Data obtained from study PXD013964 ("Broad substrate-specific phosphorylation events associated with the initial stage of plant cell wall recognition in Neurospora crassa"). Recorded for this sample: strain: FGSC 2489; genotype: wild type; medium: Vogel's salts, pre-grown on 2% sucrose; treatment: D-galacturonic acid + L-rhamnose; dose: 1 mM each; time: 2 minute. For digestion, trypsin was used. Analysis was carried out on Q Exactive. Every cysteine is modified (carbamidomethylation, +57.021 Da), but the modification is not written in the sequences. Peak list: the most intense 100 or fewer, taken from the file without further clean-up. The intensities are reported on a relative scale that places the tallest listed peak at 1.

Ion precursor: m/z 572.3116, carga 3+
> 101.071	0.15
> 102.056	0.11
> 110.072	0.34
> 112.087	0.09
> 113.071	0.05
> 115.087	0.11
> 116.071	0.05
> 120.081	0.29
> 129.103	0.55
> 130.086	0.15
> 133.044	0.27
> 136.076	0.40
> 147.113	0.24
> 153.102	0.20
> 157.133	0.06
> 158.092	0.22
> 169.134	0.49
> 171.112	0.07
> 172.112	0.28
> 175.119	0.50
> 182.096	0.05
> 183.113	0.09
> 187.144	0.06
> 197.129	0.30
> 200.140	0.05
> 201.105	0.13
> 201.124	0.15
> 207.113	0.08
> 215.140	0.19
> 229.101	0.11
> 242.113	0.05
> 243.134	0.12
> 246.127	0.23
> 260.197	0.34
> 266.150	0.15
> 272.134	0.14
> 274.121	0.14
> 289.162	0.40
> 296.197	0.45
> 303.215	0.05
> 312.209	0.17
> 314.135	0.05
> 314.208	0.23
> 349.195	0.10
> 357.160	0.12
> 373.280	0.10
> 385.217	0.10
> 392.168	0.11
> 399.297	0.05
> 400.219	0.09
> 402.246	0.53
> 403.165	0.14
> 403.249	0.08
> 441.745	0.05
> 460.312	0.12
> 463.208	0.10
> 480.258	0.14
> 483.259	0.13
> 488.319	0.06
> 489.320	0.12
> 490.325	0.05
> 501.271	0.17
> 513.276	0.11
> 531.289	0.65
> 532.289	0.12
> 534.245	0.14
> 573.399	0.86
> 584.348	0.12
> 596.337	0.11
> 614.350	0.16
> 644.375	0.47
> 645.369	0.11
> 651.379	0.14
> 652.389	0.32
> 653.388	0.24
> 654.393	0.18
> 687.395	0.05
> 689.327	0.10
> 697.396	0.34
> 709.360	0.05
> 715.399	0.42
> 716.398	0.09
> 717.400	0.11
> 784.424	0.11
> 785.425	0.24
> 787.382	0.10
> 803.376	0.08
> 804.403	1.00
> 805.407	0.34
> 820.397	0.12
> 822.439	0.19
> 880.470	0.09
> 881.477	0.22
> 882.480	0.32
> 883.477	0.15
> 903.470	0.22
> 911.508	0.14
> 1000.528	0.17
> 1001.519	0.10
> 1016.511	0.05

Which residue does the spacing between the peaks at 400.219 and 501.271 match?
A residue mass of 101.048, that of threonine (T), matches the observed gap of 101.052.

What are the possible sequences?
KAAETLTPVCLELGGR - high

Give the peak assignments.
175.119: y1 | 289.162: y3 | 402.246: y4 | 531.289: y5 | 266.150: y5++ | 644.375: y6 | 804.403: y7 | 903.470: y8 | 1000.528: y9 | 200.140: b2 | 400.219: b4 | 501.271: b5 | 614.350: b6 | 715.399: b7 | 911.508: b9 | 158.092: y1-NH3 | 272.134: y3-NH3 | 385.217: y4-NH3 | 513.276: y5-H2O | 787.382: y7-NH3 | 183.113: b2-NH3 | 483.259: b5-H2O | 596.337: b6-H2O | 697.396: b7-H2O | 349.195: b7-H2O++ | 357.160: internal PVC | 403.165: internal CLE | 102.056: immonium E | 112.087: immonium R-NH3 | 133.044: immonium C(cam) | 403.249: y4 M+1 | 532.289: y5 M+1 | 716.398: b7 M+1 | 805.407: y7 M+1